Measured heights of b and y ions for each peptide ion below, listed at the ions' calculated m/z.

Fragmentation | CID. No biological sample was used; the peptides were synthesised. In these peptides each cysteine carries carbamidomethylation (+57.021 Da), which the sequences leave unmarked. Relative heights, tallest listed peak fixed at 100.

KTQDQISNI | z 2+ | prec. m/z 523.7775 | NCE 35
230.150, 23.0 <b2>
246.145, 8.0 <y2>
301.151, 1.0 <b5 2+>
333.177, 16.0 <y3>
357.693, 3.0 <b6 2+>
358.208, 3.0 <b3>
401.209, 2.0 <b7 2+>
446.261, 7.0 <y4>
458.230, 26.0 <b8 2+>
473.235, 31.0 <b4>
574.320, 27.0 <y5>
601.294, 5.0 <b5>
689.346, 3.0 <y6>
714.378, 3.0 <b6>
801.410, 6.0 <b7>
817.405, 100.0 <y7>
918.453, 3.0 <y8>

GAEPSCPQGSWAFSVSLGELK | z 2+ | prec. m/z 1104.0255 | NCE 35
446.261, 3.0 <y4>
559.345, 2.0 <y5>
602.224, 6.0 <b6>
618.835, 2.0 <y11 2+>
646.377, 12.0 <y6>
690.862, 2.0 <y13 2+>
745.445, 2.0 <y7>
803.417, 6.0 <y15 2+>
827.335, 7.0 <b8>
832.477, 12.0 <y8>
883.433, 10.0 <y16 2+>
884.357, 3.0 <b9>
926.949, 1.0 <y17 2+>
971.389, 4.0 <b10>
975.475, 100.0 <y18 2+>
979.546, 9.0 <y9>
1039.996, 23.0 <y19 2+>
1050.583, 24.0 <y10>
1075.515, 14.0 <y20 2+>
1157.468, 5.0 <b11>
1228.505, 6.0 <b12>
1236.662, 7.0 <y11>
1323.694, 4.0 <y12>
1375.574, 6.0 <b13>
1380.716, 13.0 <y13>
1462.606, 2.0 <b14>
1561.674, 6.0 <b15>
1605.827, 27.0 <y15>
1648.706, 1.0 <b16>
1765.858, 2.0 <y16>
1852.890, 1.0 <y17>
1949.943, 2.0 <y18>

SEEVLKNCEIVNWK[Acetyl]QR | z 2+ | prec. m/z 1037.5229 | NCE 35
303.178, 2.0 <y2>
346.124, 6.0 <b3>
445.193, 9.0 <b4>
473.283, 12.0 <y3>
558.277, 7.0 <b5>
659.362, 17.0 <y4>
686.372, 2.0 <b6>
758.888, 17.0 <y11 2+>
773.405, 49.0 <y5>
800.415, 8.0 <b7>
801.385, 2.0 <b13 2+>
815.430, 19.0 <y12 2+>
864.964, 14.0 <y13 2+>
872.474, 40.0 <y6>
929.486, 24.0 <y14 2+>
960.445, 3.0 <b8>
985.558, 22.0 <y7>
994.007, 2.0 <y15 2+>
1089.488, 5.0 <b9>
1114.600, 16.0 <y8>
1202.572, 8.0 <b10>
1274.631, 41.0 <y9>
1301.641, 13.0 <b11>
1388.674, 100.0 <y10>
1415.683, 6.0 <b12>
1516.769, 27.0 <y11>
1601.763, 5.0 <b13>
1629.853, 10.0 <y12>
1771.868, 3.0 <b14>
1899.927, 3.0 <b15>

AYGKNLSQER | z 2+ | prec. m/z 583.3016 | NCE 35
175.119, 3.0 <y1>
235.108, 4.0 <b2>
292.129, 2.0 <b3>
304.162, 4.0 <y2>
420.224, 5.0 <b4>
432.220, 7.0 <y3>
437.741, 13.0 <y7 2+>
466.251, 71.0 <y8 2+>
519.252, 42.0 <y4>
534.267, 9.0 <b5>
547.783, 29.0 <y9 2+>
632.336, 37.0 <y5>
647.351, 11.0 <b6>
734.383, 2.0 <b7>
746.379, 100.0 <y6>
862.442, 2.0 <b8>
874.474, 5.0 <y7>
931.496, 29.0 <y8>
991.484, 5.0 <b9>

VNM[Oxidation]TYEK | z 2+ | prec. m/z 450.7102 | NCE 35
147.113, 18.0 <y1>
214.119, 28.0 <b2>
270.637, 4.0 <y4 2+>
276.155, 13.0 <y2>
344.155, 7.0 <y5 2+>
361.154, 9.0 <b3>
401.176, 41.0 <y6 2+>
439.219, 26.0 <y3>
462.202, 4.0 <b4>
540.266, 41.0 <y4>
625.265, 9.0 <b5>
687.302, 100.0 <y5>
754.308, 15.0 <b6>
801.345, 59.0 <y6>

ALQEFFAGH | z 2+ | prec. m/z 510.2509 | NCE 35
156.077, 1.4 <y1>
185.128, 14.5 <b2>
213.098, 8.7 <y2>
284.135, 13.0 <y3>
289.640, 2.9 <y5 2+>
313.187, 10.1 <b3>
418.190, 100.0 <y7 2+>
431.204, 29.0 <y4>
442.230, 17.4 <b4>
474.732, 11.6 <y8 2+>
578.272, 30.4 <y5>
589.298, 14.5 <b5>
707.315, 46.4 <y6>
736.366, 10.1 <b6>
807.404, 13.0 <b7>
835.373, 37.7 <y7>
864.425, 1.4 <b8>

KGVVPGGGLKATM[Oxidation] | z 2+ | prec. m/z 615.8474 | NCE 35
267.101, 9.0 <y2>
285.192, 10.0 <b3>
338.138, 2.0 <y3>
384.261, 48.0 <b4>
424.221, 5.0 <y9 2+>
466.233, 3.0 <y4>
473.755, 4.0 <y10 2+>
482.801, 3.0 <b11 2+>
533.324, 6.0 <b12 2+>
551.800, 2.0 <y12 2+>
595.356, 1.0 <b7>
693.360, 2.0 <y7>
750.381, 4.0 <y8>
765.462, 7.0 <b9>
847.434, 100.0 <y9>
893.557, 11.0 <b10>
946.503, 10.0 <y10>
964.594, 5.0 <b11>
1045.571, 1.0 <y11>
1065.641, 5.0 <b12>
1102.593, 8.0 <y12>

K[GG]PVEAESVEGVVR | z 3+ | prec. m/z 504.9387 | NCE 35
175.119, 5.0 <y1>
187.132, 2.0 <y3 2+>
274.187, 9.0 <y2>
280.164, 4.0 <y5 2+>
320.177, 2.0 <b5 2+>
329.698, 10.0 <y6 2+>
340.198, 1.0 <b2>
373.256, 23.0 <y3>
384.698, 8.0 <b6 2+>
428.214, 9.0 <b7 2+>
430.277, 87.0 <y4>
437.735, 2.0 <y8 2+>
439.266, 4.0 <b3>
473.254, 1.0 <y9 2+>
477.748, 68.0 <b8 2+>
542.269, 100.0 <b9 2+>
559.320, 99.0 <y5>
568.309, 4.0 <b4>
570.780, 9.0 <b10 2+>
620.314, 14.0 <b11 2+>
635.836, 2.0 <y12 2+>
639.346, 6.0 <b5>
658.388, 8.0 <y6>
669.849, 9.0 <b12 2+>
745.420, 8.0 <y7>
768.389, 11.0 <b6>
855.421, 6.0 <b7>
954.489, 4.0 <b8>

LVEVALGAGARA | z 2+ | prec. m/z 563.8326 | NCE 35
213.160, 3.0 <b2>
246.156, 3.0 <y2>
317.193, 4.0 <y3>
342.202, 3.0 <b3>
374.215, 13.0 <y4>
441.271, 5.0 <b4>
445.252, 9.0 <y5>
457.756, 4.0 <y10 2+>
502.273, 25.0 <y6>
507.291, 2.0 <y11 2+>
512.308, 11.0 <b5>
519.309, 100.0 <b11 2+>
615.357, 10.0 <y7>
625.392, 19.0 <b6>
682.413, 8.0 <b7>
686.394, 9.0 <y8>
753.451, 14.0 <b8>
785.463, 4.0 <y9>
810.472, 5.0 <b9>
881.509, 4.0 <b10>
914.505, 9.0 <y10>

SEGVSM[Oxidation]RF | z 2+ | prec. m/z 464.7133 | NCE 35
166.086, 5.0 <y1>
217.082, 41.0 <b2>
274.103, 15.0 <b3>
322.187, 4.0 <y2>
356.676, 10.0 <y6 2+>
373.172, 41.0 <b4>
382.174, 33.0 <b7 2+>
421.197, 3.0 <y7 2+>
556.255, 98.0 <y4>
655.323, 7.0 <y5>
712.345, 100.0 <y6>
763.340, 6.0 <b7>